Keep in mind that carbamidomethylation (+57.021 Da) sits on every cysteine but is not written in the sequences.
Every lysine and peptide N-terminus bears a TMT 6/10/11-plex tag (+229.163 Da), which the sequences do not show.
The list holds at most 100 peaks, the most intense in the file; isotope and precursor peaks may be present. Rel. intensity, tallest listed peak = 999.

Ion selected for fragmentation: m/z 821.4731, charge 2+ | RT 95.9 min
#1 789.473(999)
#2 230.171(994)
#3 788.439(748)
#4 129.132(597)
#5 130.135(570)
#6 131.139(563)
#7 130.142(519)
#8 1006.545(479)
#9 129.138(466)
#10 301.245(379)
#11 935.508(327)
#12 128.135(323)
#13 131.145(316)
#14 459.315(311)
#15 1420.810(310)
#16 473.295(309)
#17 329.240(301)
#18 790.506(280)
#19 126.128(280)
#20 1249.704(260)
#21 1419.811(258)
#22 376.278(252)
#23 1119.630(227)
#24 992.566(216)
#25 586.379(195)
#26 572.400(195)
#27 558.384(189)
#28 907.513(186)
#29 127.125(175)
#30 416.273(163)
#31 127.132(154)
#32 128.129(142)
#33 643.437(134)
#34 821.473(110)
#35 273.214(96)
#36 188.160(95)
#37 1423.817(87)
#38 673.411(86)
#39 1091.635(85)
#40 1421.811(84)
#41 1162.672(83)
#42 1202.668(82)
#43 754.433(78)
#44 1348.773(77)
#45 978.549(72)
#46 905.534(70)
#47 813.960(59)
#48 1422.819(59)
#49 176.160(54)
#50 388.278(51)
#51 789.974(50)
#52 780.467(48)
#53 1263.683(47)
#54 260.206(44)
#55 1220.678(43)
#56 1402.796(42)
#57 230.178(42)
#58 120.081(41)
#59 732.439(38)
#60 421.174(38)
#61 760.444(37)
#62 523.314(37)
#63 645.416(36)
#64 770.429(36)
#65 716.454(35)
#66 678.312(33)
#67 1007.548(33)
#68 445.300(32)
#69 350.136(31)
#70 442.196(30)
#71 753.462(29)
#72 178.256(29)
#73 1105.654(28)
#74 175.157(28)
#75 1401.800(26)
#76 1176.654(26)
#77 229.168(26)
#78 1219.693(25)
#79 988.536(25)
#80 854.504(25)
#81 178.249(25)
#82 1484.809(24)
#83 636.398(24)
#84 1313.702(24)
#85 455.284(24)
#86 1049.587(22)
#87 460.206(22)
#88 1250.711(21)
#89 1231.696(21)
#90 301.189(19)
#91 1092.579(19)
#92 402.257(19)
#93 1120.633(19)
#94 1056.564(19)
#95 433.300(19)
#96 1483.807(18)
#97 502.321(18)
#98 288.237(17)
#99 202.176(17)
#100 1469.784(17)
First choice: VSGISDFALM[+15.9949]K
Match confidence: 99%
Mods: oxidation on M10
Elemental formula: C68[13C]8H126N14[15N]2O21S
Backbone bonds with an ion: 10 of 10
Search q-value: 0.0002
Measured neutral mass: 1640.932 Da
Residues whose order the peaks leave open: none
Peak labels:
120.081  immonium F
126.128  reporter
127.125  reporter
127.132  reporter
128.129  reporter
128.135  reporter
129.132  reporter
129.138  reporter
130.135  reporter
130.142  reporter
131.139  reporter
131.145  reporter
230.171  cleaved tag
301.245  a1
329.240  b1
350.136  internal SDF
376.278  y1
388.278  a2
416.273  b2
421.174  internal SDFA
445.300  a3
455.284  b3-H2O
459.315  y2-CH4SO
473.295  b3
523.314  y2
558.384  a4
572.400  y3-CH4SO
586.379  b4
636.398  y3
643.437  y4-CH4SO
645.416  a5
673.411  b5
760.444  a6
770.429  b6-H2O
788.439  b6
789.473  precursor-CH4SO++
789.974  precursor-CH4SO++ M+1
790.506  y5-CH4SO
821.473  precursor++
854.504  y5
905.534  y6-CH4SO
907.513  a7
935.508  b7
978.549  a8
988.536  b8-H2O
992.566  y7-CH4SO
1006.545  b8
1007.548  b8 M+1
1056.564  y7
1091.635  a9
1105.654  y8-CH4SO
1119.630  b9
1120.633  b9 M+1
1162.672  y9-CH4SO
1202.668  b10-CH4SO
1249.704  y10-CH4SO
1250.711  y10-CH4SO M+1
1313.702  y10

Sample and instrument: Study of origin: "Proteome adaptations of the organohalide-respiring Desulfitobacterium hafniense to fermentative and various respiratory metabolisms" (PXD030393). The sample material stems from Desulfitobacterium hafniense DCB-2. Sample details: strain: DCB-2; material: cells; extract: OFF-Gel peptide fraction; fraction: 07. The proteins underwent trypsin digestion. Tandem mass spectra were obtained on Orbitrap Fusion Lumos by means of HCD fragmentation.